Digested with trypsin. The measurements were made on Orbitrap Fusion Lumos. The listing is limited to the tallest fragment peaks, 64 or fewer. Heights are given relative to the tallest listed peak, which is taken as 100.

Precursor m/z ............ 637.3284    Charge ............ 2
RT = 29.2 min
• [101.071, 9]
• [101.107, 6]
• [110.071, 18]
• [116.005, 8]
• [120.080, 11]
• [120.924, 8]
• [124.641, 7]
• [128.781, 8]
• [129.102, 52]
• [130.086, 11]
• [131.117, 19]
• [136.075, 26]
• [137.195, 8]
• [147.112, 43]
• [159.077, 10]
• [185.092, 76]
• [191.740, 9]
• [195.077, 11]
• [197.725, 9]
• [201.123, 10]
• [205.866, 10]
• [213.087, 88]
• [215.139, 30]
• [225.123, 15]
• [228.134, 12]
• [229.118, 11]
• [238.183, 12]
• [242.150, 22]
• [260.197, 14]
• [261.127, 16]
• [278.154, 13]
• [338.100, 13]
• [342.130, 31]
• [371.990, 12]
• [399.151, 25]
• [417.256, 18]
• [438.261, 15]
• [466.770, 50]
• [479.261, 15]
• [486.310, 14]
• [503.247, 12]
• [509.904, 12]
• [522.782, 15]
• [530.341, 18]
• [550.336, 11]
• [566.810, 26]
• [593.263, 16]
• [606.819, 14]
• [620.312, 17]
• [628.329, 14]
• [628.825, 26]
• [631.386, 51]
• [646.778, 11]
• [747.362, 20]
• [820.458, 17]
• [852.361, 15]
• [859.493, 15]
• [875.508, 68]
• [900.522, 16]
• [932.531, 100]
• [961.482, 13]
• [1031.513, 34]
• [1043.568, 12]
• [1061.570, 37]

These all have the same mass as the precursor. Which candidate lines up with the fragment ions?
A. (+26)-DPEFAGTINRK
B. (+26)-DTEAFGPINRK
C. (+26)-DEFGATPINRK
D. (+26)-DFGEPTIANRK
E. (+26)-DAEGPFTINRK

Answer E: (+26)-DAEGPFTINRK.

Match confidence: very likely, 90%
Assigned peaks:
101.107	immonium K
120.080	immonium F
129.102	y1-H2O
130.086	y1-NH3
147.112	y1
185.092	a2
195.077	b2-H2O
213.087	b2
215.139	int. TI
228.134	int. IN
342.130	b3
399.151	b4
417.256	y3
438.261	y7++
466.770	y8++
522.782	y9-NH3++
530.341	y4
566.810	y10++
628.329	p-H2O++
628.825	p-NH3++
631.386	y5
875.508	y7
932.531	y8
1043.568	y9-H2O
1061.570	y9